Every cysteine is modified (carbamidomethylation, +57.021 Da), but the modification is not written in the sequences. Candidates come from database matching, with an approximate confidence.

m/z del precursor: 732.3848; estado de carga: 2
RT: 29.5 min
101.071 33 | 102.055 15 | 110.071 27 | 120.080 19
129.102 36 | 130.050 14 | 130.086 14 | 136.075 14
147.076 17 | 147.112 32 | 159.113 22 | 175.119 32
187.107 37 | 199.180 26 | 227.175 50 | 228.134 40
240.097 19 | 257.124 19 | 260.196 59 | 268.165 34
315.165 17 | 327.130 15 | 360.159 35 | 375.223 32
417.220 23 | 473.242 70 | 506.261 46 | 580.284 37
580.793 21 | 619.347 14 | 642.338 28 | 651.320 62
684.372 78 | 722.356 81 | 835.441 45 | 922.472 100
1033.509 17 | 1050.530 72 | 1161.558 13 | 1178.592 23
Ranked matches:
1. VSVQQSLAAYNQR 99%
Modified residues: none; Chemical formula: C62H102N20O21; Theoretical neutral mass: 1462.7528 Da; Error: +1.5 ppm; Matched intensity: 53%; Bond coverage: 10 of 12; Protein: Programmed cell death 6-interacting protein (PDCD6IP, Q8WUM4); Residues: 361-373; Species: Homo sapiens; Neutral mass: 1462.755 Da; Residues the ladder does not order: V1-S2, N11-Q12
Fragment assignments: immonium Q at 101.071; immonium Y at 136.075; a2 at 159.113; y1 at 175.119; b2 at 187.107; internal VQ at 228.134; internal QQ at 257.124; b3-H2O at 268.165; internal SVQ at 315.165; y3 at 417.220; y4 at 580.284; y10-H2O 2+ at 580.793; y5 at 651.320; y6 at 722.356; y7 at 835.441; y8 at 922.472; y9-NH3 at 1033.509; y9 at 1050.530; y10-NH3 at 1161.558; y10 at 1178.592

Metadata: Taxonomy: Homo sapiens. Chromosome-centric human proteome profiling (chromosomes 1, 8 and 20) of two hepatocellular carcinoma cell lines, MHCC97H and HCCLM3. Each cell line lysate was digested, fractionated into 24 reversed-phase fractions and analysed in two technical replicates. Recorded for this sample: run type: fraction series; strain: MHCC97H; material: cells; health: hepatocellular carcinoma; method: Q Exactive, data-dependent LC-MS/MS. The peptide ions were fragmented by HCD.